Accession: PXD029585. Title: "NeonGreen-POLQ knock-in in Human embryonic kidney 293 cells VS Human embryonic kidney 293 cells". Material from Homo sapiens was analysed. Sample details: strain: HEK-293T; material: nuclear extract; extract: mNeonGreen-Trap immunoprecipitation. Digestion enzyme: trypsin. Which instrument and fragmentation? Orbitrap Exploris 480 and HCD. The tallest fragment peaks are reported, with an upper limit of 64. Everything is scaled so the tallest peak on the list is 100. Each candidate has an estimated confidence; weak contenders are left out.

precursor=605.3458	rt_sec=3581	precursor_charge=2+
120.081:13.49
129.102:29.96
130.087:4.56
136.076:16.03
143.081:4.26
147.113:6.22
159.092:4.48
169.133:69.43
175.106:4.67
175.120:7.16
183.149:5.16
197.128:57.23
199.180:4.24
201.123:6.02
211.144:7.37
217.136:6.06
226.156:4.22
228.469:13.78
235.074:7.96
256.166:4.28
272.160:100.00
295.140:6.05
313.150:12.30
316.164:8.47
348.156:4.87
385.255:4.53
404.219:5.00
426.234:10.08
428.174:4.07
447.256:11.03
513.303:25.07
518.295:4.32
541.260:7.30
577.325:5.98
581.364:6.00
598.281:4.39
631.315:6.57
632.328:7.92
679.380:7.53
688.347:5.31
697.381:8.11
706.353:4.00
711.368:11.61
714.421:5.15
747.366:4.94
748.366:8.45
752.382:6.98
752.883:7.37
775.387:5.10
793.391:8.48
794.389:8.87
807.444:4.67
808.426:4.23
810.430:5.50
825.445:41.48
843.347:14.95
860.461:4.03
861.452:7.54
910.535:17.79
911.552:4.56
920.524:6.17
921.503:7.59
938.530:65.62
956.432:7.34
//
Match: KVGLDPSQLPVG
ID confidence: highly likely
Other possibilities: none
Modified residues: none; Chemical formula: C54H92N14O17; Theoretical neutral mass: 1208.6765 Da; Bond coverage: 5 of 11; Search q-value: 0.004; Neutral mass: 1208.677 Da; Termini: one end was not made by the enzyme
Peak labels:
  175.106 y2
  211.144 b2-NH3
  272.160 y3
  295.140 PSQ-H2O internal
  313.150 PSQ internal
  404.219 b8-H2O 2+
  426.234 PSQL internal
  428.174 DPSQ internal
  513.303 b5
  518.295 b10 2+
  679.380 b7-H2O
  697.381 b7
  808.426 b8-NH3
  825.445 b8
  910.535 a9
  920.524 b9-H2O
  921.503 b9-NH3
  938.530 b9